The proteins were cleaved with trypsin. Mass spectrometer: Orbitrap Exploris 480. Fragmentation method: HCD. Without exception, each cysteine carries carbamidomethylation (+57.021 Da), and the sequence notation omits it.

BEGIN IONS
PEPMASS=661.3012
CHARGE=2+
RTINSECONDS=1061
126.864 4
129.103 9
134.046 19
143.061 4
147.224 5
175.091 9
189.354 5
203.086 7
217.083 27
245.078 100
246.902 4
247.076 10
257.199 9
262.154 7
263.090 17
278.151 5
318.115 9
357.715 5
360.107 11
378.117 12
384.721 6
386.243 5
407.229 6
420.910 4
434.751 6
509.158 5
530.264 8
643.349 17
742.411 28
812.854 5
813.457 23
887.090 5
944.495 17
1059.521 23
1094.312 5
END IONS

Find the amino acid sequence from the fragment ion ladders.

Since the precursor at m/z 661.3012 has charge 2+, its neutral mass is 1320.588 Da.

Reading from the C-terminal end, the y series starts at water plus a proton (19.018):
y1 134.046: +115.028 = D
y2 263.090: +129.044 = E
y3 378.117: +115.027 = D
y4 509.158: +131.041 = M
Last y ion to MH+: 812.44 = a gap (residues unknown)

The b series is read from the N-terminus and starts from a proton (1.007):
b2 257.199: +256.192 = maybe K + K
b3 386.243: +129.044 = E
b5 643.349: +257.106 = a gap consistent with A + W, or E + Q
b6 742.411: +99.062 = V
b7 813.457: +71.046 = A
b8 944.495: +131.038 = M
b9 1059.521: +115.026 = D
Subtracting water and the last b ion from MH+: 244.06 = a gap consistent with D + E

What the steps support is {256.192}E{257.106}VAMDED; they leave the rest open.

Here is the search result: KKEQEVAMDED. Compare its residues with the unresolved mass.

Gap 256.192 -> KK (256.190)
Gap 257.106 -> QE (257.101)
Peptide mass: 1320.587 Da (calculated).

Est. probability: 99%
Fragment ions:
* 134.046 = y1
* 175.091 = AM-CO internal
* 203.086 = AM internal
* 245.078 = y2-H2O
* 247.076 = MD internal
* 257.199 = b2
* 263.090 = y2
* 318.115 = AMD internal
* 360.107 = y3-H2O
* 378.117 = y3
* 386.243 = b3
* 407.229 = b7++
* 509.158 = y4
* 530.264 = b9++
* 643.349 = b5
* 742.411 = b6
* 813.457 = b7
* 944.495 = b8
* 1059.521 = b9